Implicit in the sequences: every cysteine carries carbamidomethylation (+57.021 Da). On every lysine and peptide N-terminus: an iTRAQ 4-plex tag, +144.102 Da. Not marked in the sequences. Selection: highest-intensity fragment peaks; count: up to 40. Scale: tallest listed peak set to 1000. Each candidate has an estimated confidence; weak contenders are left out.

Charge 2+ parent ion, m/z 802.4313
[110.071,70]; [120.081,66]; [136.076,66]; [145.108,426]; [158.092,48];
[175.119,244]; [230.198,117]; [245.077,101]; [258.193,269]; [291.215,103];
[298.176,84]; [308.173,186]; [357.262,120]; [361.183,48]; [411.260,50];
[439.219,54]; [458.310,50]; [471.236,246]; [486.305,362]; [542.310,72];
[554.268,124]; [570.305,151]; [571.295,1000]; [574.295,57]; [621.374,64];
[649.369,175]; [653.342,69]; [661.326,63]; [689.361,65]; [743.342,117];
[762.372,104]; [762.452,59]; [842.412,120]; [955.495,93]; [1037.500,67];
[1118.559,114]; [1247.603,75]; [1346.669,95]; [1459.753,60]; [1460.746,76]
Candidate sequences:
#1 IVEYLVGDGPQNR - almost certain, 99%
Chemical formula: C68[13C]3H114N19[15N]O22 | Share of listed intensity explained: 68% | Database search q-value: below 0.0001 | Source protein: Endoplasmic reticulum junction formation protein lunapark (Lnpk, Q7TQ95) | Location: 254-266 | Taxon: Mus musculus | Observed mass: 1602.848 Da | Order not shown by the fragments: G7-D8, G9-N12
Interpreted peaks:
| m/z | ion |
|---|---|
| 571.295 | y5 |
| 145.108 | tag ion |
| 486.305 | b3 |
| 258.193 | b1 |
| 175.119 | y1 |
| 649.369 | b4 |
| 554.268 | y5-NH3 |
| 357.262 | b2 |
| 842.412 | y8 |
| 743.342 | y7 |
| 230.198 | a1 |
| 1118.559 | y10 |
| 1346.669 | y12 |
| 955.495 | y9 |
| 1247.603 | y11 |
| 136.076 | imm Y |
| 621.374 | a4 |
| 762.452 | b5 |
| 458.310 | a3 |
| 158.092 | y1-NH3 |

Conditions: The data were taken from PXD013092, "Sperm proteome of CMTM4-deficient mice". organism=Mus musculus. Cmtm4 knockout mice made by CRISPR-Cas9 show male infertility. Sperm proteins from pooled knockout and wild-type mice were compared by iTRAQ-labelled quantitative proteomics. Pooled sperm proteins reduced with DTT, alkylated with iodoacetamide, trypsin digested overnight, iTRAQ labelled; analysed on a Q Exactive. Experimental condition: material: sperm; itraq mix: Cmtm4 knockout and wild type. Protease for the digest: trypsin. Measured on Q Exactive.